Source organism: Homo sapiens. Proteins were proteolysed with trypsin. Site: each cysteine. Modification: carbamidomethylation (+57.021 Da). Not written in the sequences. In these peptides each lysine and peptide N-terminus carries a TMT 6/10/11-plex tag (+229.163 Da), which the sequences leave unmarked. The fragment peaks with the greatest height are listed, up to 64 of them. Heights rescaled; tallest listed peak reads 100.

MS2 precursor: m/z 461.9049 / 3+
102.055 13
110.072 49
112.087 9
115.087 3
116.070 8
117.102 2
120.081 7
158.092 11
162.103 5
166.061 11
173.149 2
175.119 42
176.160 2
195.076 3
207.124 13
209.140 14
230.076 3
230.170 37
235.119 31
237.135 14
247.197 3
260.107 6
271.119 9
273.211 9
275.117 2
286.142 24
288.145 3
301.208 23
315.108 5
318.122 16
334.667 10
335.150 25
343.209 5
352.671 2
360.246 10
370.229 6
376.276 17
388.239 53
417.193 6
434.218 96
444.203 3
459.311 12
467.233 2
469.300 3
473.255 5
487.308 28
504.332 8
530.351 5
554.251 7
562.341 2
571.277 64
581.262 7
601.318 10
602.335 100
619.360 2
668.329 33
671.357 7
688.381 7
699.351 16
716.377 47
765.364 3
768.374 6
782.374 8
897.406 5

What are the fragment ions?
| m/z | ion |
|---|---|
| 110.072 | immonium H |
| 112.087 | immonium R-NH3 |
| 158.092 | y1-NH3+ |
| 175.119 | y1+ |
| 207.124 | internal PH-CO |
| 209.140 | internal HV-CO |
| 230.076 | internal DN |
| 230.170 | intact tag |
| 235.119 | internal PH |
| 237.135 | internal HV |
| 260.107 | internal VC |
| 273.211 | a1+ |
| 286.142 | y4++ |
| 301.208 | b1+ |
| 318.122 | y2-NH3+ |
| 334.667 | y5++ |
| 335.150 | y2+ |
| 360.246 | a2+ |
| 370.229 | b2-H2O+ |
| 388.239 | b2+ |
| 417.193 | y3-NH3+ |
| 434.218 | y3+ |
| 459.311 | a3+ |
| 467.233 | b7-NH3++ |
| 469.300 | b3-H2O+ |
| 487.308 | b3+ |
| 554.251 | y4-NH3+ |
| 571.277 | y4+ |
| 602.335 | b4+ |
| 668.329 | y5+ |
| 688.381 | a5+ |
| 699.351 | b5-NH3+ |
| 716.377 | b5+ |
| 782.374 | y6+ |
| 897.406 | y7+ |

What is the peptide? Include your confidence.
* ASVDNPHVCR | 99%